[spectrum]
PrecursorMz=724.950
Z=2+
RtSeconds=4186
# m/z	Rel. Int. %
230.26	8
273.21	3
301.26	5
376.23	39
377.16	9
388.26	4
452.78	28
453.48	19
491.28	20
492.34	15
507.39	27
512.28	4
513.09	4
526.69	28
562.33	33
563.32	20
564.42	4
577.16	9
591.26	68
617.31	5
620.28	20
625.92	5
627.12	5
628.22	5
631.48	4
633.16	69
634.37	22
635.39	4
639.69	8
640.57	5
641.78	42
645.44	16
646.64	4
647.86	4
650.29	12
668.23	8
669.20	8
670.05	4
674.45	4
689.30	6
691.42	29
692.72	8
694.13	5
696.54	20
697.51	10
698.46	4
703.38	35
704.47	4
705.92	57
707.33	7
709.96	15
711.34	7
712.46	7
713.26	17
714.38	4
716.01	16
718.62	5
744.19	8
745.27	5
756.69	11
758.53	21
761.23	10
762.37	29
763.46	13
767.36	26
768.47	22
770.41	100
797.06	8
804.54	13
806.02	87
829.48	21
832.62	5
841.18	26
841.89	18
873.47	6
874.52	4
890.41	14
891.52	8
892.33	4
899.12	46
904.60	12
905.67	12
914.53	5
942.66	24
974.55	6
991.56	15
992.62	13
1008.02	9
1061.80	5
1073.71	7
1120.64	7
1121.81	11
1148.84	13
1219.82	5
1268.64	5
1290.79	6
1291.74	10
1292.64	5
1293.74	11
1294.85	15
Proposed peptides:
1) (tmt)-ASSK(ac)LAIMK(tmt): 90%
Molecular formula: C59[13C]8H119N13[15N]2O17S; Theoretical neutral mass: 1447.8838 Da; Matched intensity: 19%; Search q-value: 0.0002; Protein match: Replication factor C subunit 1 (RFC1, P35251); Species: Homo sapiens; Residues the ladder does not order: none
Labelled peaks:
273.21,a1
301.26,b1
376.23,y1
377.16,y1 13C
388.26,b2
507.39,y2
620.28,y3
645.44,b4
674.45,y4-17
691.42,y4
716.01,precursor-18^2
758.53,b5
804.54,y5
829.48,b6
914.53,a7
942.66,b7
974.55,y6
1061.80,y7
1073.71,b8
1148.84,y8

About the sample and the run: The origin of the sample is Homo sapiens. Enzyme: trypsin. Which instrument and fragmentation? Orbitrap Fusion and CID. Fragment tolerance: 0.5 m/z.